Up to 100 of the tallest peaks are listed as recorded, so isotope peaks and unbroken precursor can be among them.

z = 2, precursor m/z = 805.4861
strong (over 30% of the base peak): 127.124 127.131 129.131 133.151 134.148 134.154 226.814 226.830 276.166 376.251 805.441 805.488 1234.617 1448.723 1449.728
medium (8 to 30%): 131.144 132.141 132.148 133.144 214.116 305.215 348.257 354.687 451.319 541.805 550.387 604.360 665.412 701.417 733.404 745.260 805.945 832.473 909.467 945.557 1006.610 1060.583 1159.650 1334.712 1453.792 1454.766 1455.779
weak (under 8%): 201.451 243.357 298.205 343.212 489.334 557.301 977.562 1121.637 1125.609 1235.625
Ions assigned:
| m/z | ion |
|---|---|
| 451.319 | y1 |
| 550.387 | y2 |
| 665.412 | y3 |
| 1006.610 | y6 |
| 1121.637 | y7 |
| 376.251 | b1 |
| 489.334 | b2 |
| 604.360 | b3 |
| 733.404 | b4 |
| 832.473 | b5 |
| 945.557 | b6 |
| 1060.583 | b7 |
| 1159.650 | b8 |
| 348.257 | a1 |
| 805.488 | parent^2+ |
| 305.215 | tag ion |
| 127.124 | tag reporter |
| 127.131 | tag reporter |
| 129.131 | tag reporter |
| 131.144 | tag reporter |
| 132.141 | tag reporter |
| 132.148 | tag reporter |
| 133.144 | tag reporter |
| 133.151 | tag reporter |
| 134.148 | tag reporter |
| 134.154 | tag reporter |
Leading candidate: [+304.2071]-ALDEVLDVK[+304.2071] - 0.99
Formula: C60[13C]14H126N12[15N]4O22
Precursor mass error: -0.4 ppm
Intensity explained: 50%
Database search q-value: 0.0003
Organism: Bdellovibrio bacteriovorus

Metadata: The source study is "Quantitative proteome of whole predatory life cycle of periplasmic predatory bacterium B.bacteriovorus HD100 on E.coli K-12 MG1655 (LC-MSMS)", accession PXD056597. This sample is of Bdellovibrio bacteriovorus HD100 origin. Conditions of this sample: strain: HD100 and K-12 MG1655; material: cell pellet; genotype: wild type; medium: Ca/HEPES buffer. Digestion was done with trypsin. Instrument | Orbitrap Fusion Lumos.